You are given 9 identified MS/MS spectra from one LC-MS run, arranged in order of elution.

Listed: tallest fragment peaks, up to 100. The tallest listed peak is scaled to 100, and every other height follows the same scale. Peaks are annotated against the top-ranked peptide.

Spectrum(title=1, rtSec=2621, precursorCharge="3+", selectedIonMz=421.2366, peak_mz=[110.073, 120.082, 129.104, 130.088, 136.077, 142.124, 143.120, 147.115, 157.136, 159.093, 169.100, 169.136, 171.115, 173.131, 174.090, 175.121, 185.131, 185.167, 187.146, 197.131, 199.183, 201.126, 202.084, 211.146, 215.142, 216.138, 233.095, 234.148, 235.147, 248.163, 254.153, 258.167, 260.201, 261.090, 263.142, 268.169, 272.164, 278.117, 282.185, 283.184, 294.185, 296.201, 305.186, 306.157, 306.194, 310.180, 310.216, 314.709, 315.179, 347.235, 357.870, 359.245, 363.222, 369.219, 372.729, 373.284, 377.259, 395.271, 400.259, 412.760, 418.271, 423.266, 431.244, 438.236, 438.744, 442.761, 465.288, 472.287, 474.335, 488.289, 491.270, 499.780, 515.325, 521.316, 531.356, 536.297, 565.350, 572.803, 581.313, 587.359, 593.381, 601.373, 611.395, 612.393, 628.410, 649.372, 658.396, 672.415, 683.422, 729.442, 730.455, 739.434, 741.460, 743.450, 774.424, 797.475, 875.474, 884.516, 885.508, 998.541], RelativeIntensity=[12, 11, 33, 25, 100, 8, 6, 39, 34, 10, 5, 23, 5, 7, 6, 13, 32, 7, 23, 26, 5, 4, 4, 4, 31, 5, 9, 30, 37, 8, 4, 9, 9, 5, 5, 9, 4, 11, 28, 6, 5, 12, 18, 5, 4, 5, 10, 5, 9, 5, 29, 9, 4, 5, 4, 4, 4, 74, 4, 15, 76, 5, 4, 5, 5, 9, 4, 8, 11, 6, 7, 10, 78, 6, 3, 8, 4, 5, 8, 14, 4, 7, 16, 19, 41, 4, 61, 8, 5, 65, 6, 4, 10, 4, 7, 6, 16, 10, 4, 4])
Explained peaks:
ion	m/z
immonium H	110.073
y1-18	129.104
y1-17	130.088
immonium Y	136.077
y1	147.115
immonium W	159.093
y3(2+)	187.146
a2	235.147
y2	260.201
b2	263.142
y3	373.284
y7(2+)	442.761
int. HTLI	465.288
y4	474.335
y8-17(2+)	491.270
y8(2+)	499.780
y9-17(2+)	572.803
y9(2+)	581.313
y5-18	593.381
y5	611.395
y5 13C	612.393
y6	797.475
y7	884.516
Candidates: {"VYNSWHTLIK via the M+1 peak": "99%"}
Backbone bonds with an ion: 9 of 9
Residues the ladder does not order: none

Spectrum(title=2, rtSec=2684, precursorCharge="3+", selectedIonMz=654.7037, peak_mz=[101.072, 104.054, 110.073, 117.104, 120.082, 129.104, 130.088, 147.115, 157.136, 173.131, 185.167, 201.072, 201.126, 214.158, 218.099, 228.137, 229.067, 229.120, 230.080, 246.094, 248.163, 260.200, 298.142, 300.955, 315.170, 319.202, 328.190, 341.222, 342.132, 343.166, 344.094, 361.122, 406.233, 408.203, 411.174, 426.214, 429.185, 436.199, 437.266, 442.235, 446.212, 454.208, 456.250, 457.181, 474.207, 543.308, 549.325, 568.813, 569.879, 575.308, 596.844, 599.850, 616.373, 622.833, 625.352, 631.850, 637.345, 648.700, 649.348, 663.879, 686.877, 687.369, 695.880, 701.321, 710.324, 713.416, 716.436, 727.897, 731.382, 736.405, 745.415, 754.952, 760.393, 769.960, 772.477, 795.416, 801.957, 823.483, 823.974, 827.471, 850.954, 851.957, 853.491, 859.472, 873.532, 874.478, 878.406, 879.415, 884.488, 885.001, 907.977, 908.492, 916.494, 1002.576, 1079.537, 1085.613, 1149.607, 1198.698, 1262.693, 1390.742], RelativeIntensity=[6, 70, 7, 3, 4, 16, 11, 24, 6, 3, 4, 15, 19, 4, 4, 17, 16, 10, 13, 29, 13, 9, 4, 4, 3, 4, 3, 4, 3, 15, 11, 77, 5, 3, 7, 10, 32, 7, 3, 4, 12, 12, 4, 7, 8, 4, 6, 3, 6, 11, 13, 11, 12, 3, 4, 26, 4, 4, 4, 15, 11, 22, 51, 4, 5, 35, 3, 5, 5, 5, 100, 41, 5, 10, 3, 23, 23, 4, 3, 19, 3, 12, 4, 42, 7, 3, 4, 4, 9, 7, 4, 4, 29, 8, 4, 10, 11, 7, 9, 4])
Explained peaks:
ion	m/z
immonium Q	101.072
immonium H	110.073
y1-18	129.104
y1-17	130.088
y1	147.115
y2	260.200
a5	426.214
b5-18	436.199
b5	454.208
y10(2+)	569.879
precursor-18(3+)	648.700
b15(2+)	731.382
y14(2+)	754.952
b16(2+)	795.416
y15(2+)	823.483
b17(2+)	851.957
b18(2+)	908.492
Candidates: {"SGATHPTGDTVRPALQIIK": "90%"}
Error: +10.1 ppm
Backbone bonds with an ion: 7 of 18
Cleavage: one end was not made by the enzyme
Residues the ladder does not order: S1-T4, P6-D9, T10-L15

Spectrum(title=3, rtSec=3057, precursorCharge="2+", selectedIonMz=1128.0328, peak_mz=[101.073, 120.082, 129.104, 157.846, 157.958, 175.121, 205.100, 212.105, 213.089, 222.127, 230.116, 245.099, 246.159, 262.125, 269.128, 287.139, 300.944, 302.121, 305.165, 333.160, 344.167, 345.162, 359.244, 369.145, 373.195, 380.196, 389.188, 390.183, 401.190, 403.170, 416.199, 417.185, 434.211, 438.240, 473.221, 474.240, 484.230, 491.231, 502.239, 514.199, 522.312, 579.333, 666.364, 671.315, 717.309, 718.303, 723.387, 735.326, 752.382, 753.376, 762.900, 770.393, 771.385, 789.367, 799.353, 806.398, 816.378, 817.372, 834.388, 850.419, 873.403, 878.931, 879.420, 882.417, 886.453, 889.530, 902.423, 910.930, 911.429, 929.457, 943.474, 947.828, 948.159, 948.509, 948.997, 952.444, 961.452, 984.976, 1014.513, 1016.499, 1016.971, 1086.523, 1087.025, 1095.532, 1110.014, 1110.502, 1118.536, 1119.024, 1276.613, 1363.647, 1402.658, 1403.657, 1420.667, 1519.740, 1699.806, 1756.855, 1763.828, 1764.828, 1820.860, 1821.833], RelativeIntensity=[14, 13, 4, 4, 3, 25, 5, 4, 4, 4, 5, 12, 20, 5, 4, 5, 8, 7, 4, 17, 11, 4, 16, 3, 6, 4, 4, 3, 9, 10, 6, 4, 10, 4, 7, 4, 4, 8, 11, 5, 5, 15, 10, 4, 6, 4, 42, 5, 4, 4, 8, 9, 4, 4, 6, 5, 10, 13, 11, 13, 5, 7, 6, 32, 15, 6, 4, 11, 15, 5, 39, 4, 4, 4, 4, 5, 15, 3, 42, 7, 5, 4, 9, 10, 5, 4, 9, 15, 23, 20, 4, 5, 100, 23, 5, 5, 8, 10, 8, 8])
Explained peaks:
ion	m/z
immonium Q	101.073
immonium F	120.082
y1	175.121
b2	205.100
int. QT-18	212.105
int. QT	230.116
int. PM(+15.99)	245.099
y2	246.159
int. GQT-18	269.128
int. GQT	287.139
int. GPM(+15.99)	302.121
a3	305.165
b3	333.160
int. PM(+15.99)V	344.167
y3	359.244
int. GPM(+15.99)V	401.190
int. TGPM(+15.99)	403.170
b4-18	416.199
b4-17	417.185
b4	434.211
b5-18	473.221
b5	491.231
y4	522.312
y5	579.333
y6	666.364
b7-18	717.309
b7-17	718.303
y7	723.387
b7	735.326
b8-64	770.393
a8	806.398
b8-18	816.378
b8-17	817.372
b8	834.388
y17-64(2+)	850.419
b9-18	873.403
y18-64(2+)	878.931
y17(2+)	882.417
y8	886.453
y18-17(2+)	902.423
y18(2+)	910.930
y18(2+) 13C	911.429
y19-64(2+)	929.457
y9	943.474
y19-18(2+)	952.444
y19(2+)	961.452
y10	1014.513
y20-17(2+)	1016.971
precursor-64(2+)	1095.532
precursor-17(2+)	1119.024
y12	1276.613
y13	1363.647
y14-18	1402.658
y14-18 13C	1403.657
y14	1420.667
y15	1519.740
y18-64	1756.855
y17	1763.828
y17 13C	1764.828
y18	1820.860
Candidates: {"FGQTGPM(+15.99)VGSFDAGYGSGYLAR via the M+1 peak": "95%"}
Backbone bonds with an ion: 18 of 21
Residues the ladder does not order: F1-G2, P6-M7, F11-D12

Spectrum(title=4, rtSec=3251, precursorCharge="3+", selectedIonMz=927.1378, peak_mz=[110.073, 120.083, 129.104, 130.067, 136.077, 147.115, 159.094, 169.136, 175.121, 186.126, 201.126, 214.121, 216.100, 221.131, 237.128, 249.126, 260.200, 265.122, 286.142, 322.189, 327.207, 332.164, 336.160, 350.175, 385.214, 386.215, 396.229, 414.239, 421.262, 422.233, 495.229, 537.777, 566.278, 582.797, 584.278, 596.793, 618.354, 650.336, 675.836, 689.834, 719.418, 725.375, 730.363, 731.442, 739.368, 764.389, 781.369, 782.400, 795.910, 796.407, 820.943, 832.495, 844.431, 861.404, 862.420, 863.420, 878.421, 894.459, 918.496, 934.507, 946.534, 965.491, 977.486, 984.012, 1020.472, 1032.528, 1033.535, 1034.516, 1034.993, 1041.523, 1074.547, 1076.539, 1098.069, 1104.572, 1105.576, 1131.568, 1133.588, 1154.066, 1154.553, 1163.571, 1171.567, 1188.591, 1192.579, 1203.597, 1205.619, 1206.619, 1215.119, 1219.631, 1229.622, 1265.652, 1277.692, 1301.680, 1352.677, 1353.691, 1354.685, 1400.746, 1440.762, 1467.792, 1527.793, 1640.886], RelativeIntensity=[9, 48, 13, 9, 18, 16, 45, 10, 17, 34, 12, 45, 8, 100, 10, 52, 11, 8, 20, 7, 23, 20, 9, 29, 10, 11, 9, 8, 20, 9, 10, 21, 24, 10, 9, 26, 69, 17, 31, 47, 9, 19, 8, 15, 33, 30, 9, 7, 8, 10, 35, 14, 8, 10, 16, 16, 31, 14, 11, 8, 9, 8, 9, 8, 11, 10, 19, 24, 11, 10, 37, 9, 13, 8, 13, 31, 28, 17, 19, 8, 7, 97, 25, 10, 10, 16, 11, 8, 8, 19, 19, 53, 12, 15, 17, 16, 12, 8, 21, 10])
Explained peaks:
ion	m/z
immonium H	110.073
immonium F	120.083
immonium Y	136.077
immonium W	159.094
y1	175.121
int. VN-28	186.126
int. VN	214.121
a2	221.131
int. TY-28	237.128
b2	249.126
int. TY	265.122
y2	322.189
int. VIGG	327.207
b3-18	332.164
int. TYA	336.160
b3	350.175
y3	421.262
b4-18	495.229
y10(2+)	537.777
b5	584.278
b10(2+)	596.793
y6	650.336
b11(2+)	689.834
b12-18(2+)	730.363
b12(2+)	739.368
b13(2+)	795.910
b13(2+) 13C	796.407
y8-17	861.404
y8	878.421
y9	977.486
y18(2+)	984.012
y19-18(2+)	1032.528
y19(2+)	1041.523
y10	1074.547
y20(2+)	1098.069
y11	1131.568
y21(2+)	1133.588
y12-17	1171.567
y12	1188.591
b10	1192.579
y22(2+)	1215.119
y23(2+)	1265.652
y13	1301.680
y14	1400.746
Candidates: {"TFTYALDKDHWVIGGPVNNGGDVFR via the M+1 peak": "99%"}
Backbone bonds with an ion: 18 of 24
Residues the ladder does not order: T1-F2, K8-H10, G20-D22

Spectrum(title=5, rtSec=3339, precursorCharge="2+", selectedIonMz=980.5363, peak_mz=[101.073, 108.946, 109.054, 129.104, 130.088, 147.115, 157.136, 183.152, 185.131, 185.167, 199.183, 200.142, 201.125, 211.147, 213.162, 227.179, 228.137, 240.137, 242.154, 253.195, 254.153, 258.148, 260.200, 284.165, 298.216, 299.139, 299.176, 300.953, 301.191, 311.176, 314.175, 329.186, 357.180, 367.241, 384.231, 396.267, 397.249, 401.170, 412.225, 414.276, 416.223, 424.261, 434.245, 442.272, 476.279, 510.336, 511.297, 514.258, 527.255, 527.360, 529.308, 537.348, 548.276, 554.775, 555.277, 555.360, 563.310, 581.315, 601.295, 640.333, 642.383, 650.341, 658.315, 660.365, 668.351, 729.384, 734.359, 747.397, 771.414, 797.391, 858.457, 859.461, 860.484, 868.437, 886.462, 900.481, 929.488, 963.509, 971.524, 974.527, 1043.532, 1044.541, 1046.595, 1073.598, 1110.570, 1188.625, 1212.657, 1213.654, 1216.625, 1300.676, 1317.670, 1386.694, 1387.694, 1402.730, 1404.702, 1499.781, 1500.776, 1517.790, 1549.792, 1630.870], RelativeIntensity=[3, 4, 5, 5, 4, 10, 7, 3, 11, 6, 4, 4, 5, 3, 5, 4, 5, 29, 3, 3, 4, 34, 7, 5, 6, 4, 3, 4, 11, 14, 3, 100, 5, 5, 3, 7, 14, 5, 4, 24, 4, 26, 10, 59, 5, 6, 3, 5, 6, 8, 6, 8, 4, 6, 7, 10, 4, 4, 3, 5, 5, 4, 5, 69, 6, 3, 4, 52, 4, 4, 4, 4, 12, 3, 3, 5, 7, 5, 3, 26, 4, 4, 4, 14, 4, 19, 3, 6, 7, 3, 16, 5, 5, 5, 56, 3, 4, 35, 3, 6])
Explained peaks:
ion	m/z
y1-18	129.104
y1-17	130.088
y1	147.115
int. LA-28	157.136
int. LA	185.131
int. II-28	199.183
int. NL-28	200.142
int. SL	201.125
int. II	227.179
int. NL	228.137
b3-18	240.137
b3	258.148
y2	260.200
int. LAI	298.216
a4	301.191
b4-18	311.176
b4	329.186
int. PSSE	401.170
int. NLSP	412.225
a5	414.276
b5-18	424.261
b5	442.272
y4	476.279
int. PSSEL	514.258
a6	527.360
b6-18	537.348
b6	555.360
y5	563.310
y6	660.365
y7-18	729.384
y7	747.397
y8	860.484
b9	886.462
precursor-17(2+)	971.524
y9	974.527
y10	1073.598
y11	1188.625
b12	1212.657
b12 13C	1213.654
y12	1317.670
y13-18	1386.694
y13-18 13C	1387.694
y13	1404.702
y14-18	1499.781
y14-18 13C	1500.776
y14	1517.790
y15	1630.870
Candidates: {"GSLAIISEDVNLSPSSELK via the M+1 peak": "99%"}
Backbone bonds with an ion: 15 of 18
Residues the ladder does not order: G1-L3, S16-E17

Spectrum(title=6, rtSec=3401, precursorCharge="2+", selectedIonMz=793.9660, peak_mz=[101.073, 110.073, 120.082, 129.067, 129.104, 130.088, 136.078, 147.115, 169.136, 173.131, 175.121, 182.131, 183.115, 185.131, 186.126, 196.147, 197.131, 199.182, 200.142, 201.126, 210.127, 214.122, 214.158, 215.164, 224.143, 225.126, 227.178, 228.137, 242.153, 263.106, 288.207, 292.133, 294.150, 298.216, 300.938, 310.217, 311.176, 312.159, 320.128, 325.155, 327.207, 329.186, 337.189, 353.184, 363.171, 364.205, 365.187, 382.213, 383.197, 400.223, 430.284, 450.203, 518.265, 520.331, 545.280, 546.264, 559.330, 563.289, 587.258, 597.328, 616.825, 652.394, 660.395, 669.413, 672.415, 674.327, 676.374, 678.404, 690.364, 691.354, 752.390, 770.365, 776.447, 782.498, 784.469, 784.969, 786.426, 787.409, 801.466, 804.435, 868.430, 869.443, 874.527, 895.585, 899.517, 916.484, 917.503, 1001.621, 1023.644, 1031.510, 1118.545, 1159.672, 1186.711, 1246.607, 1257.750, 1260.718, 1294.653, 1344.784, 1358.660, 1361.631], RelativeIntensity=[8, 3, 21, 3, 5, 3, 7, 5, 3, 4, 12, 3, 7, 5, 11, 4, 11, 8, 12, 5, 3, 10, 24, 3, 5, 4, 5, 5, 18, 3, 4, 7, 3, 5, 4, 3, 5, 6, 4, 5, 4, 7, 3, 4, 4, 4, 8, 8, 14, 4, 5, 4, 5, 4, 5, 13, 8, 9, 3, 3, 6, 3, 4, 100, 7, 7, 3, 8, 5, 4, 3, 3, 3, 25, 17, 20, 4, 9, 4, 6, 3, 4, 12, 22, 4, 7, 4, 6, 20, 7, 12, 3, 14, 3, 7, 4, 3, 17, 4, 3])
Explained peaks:
ion	m/z
a1	101.073
immonium Y	136.078
int. LS-28	173.131
y1	175.121
int. LS-18	183.115
int. LI-28	199.182
int. QV-28	200.142
int. LS	201.126
a2	214.158
a2 13C	215.164
b2-18	224.143
b2-17	225.126
int. LI	227.178
int. QV	228.137
b2	242.153
y2	288.207
int. YQ	292.133
b3-18	311.176
b3-17	312.159
b3	329.186
int. AYQ	363.171
b4-18	382.213
b4-17	383.197
b4	400.223
int. SAYQ	450.203
b5-18	545.280
b5-17	546.264
b5	563.289
y6	669.413
b6-17	674.327
b6	691.354
y7	782.498
precursor-18(2+)	784.469
precursor-18(2+) 13C	784.969
b7-18	786.426
b7-17	787.409
b7	804.435
y8	895.585
b8-18	899.517
y9	1023.644
y10	1186.711
y11	1257.750
y12	1344.784
Candidates: {"QLSAYQLIPGQVLR via the M+1 peak": "99%"}
Backbone bonds with an ion: 9 of 13
Residues the ladder does not order: Q1-L2, P9-V12

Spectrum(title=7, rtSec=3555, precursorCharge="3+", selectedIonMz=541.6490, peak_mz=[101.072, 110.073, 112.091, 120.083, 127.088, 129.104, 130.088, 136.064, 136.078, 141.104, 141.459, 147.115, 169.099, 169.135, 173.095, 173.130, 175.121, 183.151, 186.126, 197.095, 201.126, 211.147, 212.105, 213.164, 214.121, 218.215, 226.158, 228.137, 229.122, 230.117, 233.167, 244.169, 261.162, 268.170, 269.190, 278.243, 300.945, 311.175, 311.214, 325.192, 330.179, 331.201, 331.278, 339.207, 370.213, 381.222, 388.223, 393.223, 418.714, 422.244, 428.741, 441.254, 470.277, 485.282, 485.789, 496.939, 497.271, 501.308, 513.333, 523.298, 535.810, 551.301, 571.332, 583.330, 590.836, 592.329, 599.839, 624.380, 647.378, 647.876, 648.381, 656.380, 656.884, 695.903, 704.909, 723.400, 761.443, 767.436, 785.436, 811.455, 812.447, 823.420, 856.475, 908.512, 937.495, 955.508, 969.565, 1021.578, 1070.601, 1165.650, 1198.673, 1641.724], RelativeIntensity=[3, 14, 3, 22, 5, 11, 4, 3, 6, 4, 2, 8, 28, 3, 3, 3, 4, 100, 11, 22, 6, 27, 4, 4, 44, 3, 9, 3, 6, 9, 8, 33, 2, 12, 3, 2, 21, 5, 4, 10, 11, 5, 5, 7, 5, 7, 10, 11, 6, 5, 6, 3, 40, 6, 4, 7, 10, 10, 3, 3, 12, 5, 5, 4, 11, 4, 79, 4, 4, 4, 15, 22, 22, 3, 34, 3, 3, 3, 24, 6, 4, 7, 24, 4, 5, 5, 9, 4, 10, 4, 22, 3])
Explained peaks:
ion	m/z
immonium H	110.073
immonium F	120.083
y1-18	129.104
y1-17	130.088
y1	147.115
int. AT	173.095
int. PI-28	183.151
a2	186.126
b2-17	197.095
int. PI	211.147
int. NP	212.105
b2	214.121
y2-18	226.158
int. GAT	230.117
int. FI-28	233.167
y2	244.169
int. FI	261.162
int. PIG	268.170
b3	311.175
int. NPI	325.192
y3	331.201
int. PIGA	339.207
y4-18	370.213
y4	388.223
y7(2+)	393.223
y8(2+)	428.741
y14(3+)	470.277
y9(2+)	485.282
y5	501.308
y10(2+)	535.810
y11(2+)	571.332
y12-18(2+)	590.836
y12(2+)	599.839
y13-18(2+)	647.378
y13-17(2+)	647.876
y6	648.381
y13(2+)	656.380
y13(2+) 13C	656.884
y14-18(2+)	695.903
y14(2+)	704.909
y7-18	767.436
y7	785.436
y8	856.475
y9	969.565
y10	1070.601
y12	1198.673
Candidates: {"VNPIGATLAHFIGSPK via the M+1 peak": "99%"}
Backbone bonds with an ion: 14 of 15
Residues the ladder does not order: V1-N2

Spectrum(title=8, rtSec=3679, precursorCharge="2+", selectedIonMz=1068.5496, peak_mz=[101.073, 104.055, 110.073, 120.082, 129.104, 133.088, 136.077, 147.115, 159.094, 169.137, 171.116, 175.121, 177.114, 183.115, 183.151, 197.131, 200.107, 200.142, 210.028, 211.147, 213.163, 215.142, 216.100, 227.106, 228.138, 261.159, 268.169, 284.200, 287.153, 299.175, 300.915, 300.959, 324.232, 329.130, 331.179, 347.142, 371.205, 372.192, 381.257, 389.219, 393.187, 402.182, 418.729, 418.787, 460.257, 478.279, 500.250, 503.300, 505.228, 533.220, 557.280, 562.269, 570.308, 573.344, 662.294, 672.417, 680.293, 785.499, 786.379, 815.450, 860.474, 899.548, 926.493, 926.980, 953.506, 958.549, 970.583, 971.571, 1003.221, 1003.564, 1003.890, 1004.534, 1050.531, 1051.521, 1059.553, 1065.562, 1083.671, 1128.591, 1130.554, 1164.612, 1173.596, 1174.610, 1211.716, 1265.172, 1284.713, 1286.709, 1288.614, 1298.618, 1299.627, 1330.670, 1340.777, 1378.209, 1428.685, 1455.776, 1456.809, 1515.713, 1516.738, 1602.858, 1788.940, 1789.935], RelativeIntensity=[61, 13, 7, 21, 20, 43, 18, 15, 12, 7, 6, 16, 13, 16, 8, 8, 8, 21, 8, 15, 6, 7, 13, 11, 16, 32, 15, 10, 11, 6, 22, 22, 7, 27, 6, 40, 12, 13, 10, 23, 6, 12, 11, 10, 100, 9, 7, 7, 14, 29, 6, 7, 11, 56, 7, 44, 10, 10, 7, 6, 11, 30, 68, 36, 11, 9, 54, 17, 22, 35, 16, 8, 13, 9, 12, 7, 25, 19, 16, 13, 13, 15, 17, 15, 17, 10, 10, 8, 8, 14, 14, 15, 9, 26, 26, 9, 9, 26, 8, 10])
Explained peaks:
ion	m/z
immonium Q	101.073
immonium M	104.055
immonium F	120.082
y1-18	129.104
y1	147.115
immonium W	159.094
y2	261.159
int. VIA	284.200
int. LAN	299.175
b3-18	329.130
b3	347.142
y3-17	372.192
y3	389.219
int. SQW	402.182
y4	460.257
a4	505.228
b4	533.220
y5	573.344
b5-18	662.294
y6	672.417
b5	680.293
y7	785.499
y8	899.548
y9	970.583
precursor-17(2+)	1059.553
y10	1083.671
y11	1211.716
y12	1340.777
y13	1455.776
y14	1602.858
y15	1788.940
y15 13C	1789.935
Candidates: {"MSQWFDEQLANIVIAQNK via the M+1 peak": "99%"}
Backbone bonds with an ion: 15 of 17
Residues the ladder does not order: M1-Q3

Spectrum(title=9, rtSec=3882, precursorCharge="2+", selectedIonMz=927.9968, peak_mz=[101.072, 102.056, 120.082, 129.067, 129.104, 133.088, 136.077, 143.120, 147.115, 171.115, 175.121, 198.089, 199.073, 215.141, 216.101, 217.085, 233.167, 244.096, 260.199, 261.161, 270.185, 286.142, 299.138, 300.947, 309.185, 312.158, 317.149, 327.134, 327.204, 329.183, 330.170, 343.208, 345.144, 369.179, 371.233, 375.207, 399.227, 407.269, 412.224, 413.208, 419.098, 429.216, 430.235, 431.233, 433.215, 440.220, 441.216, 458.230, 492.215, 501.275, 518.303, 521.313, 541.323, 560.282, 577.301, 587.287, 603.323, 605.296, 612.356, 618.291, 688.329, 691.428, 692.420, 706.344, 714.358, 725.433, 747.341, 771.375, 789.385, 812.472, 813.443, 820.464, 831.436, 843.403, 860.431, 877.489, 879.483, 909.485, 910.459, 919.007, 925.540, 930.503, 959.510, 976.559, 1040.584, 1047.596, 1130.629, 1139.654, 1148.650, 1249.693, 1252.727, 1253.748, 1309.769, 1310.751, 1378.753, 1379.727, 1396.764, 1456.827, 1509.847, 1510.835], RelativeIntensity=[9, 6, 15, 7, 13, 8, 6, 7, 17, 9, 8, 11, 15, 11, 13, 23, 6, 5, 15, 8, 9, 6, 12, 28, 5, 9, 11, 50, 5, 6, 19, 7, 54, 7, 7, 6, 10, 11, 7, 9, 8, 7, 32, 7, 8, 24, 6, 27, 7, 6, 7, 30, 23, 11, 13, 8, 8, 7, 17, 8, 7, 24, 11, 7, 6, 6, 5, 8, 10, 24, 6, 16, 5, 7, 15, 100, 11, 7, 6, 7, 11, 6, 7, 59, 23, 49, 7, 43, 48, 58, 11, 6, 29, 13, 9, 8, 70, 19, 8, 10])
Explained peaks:
ion	m/z
a2	101.072
immonium E	102.056
immonium F	120.082
b2	129.067
y1-18	129.104
int. AV-28	143.120
y1	147.115
int. AV	171.115
b3-18	198.089
int. SE-18	199.073
b3	216.101
int. SE	217.085
int. IF-28	233.167
int. GEG	244.096
y2	260.199
int. IF	261.161
int. VGE	286.142
int. SEI-18	312.158
a4	317.149
b4-18	327.134
int. TAVG	329.183
int. SEI	330.170
b4	345.144
int. INF	375.207
y3	407.269
a5	430.235
b5-18	440.220
b5	458.230
y4	521.313
a6	577.301
b6-18	587.287
b6	605.296
y6	691.428
b7	706.344
b8-18	789.385
y7	820.464
b9-18	860.431
y8	877.489
y9	976.559
y10	1047.596
y11-18	1130.629
y11	1148.650
y12	1249.693
y13-18	1378.753
y13-17	1379.727
y13	1396.764
y14	1509.847
Candidates: {"GASEIFTTAVGEGINFLK via the M+1 peak": "99%"}
Backbone bonds with an ion: 15 of 17
Residues the ladder does not order: G1-A2, G13-I14

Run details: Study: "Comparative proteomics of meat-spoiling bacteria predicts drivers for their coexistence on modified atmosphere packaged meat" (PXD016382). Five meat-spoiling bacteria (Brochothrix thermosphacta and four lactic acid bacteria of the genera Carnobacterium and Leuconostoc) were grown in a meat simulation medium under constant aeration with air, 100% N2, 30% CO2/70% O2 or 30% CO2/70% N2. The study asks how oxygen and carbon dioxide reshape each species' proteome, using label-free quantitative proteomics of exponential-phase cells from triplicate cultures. Conditions of this sample: material: bacterial cells; medium: meat simulation medium; time: exponential growth phase. The proteins were cleaved with trypsin. Instrument = Q Exactive HF-X; fragmentation = HCD.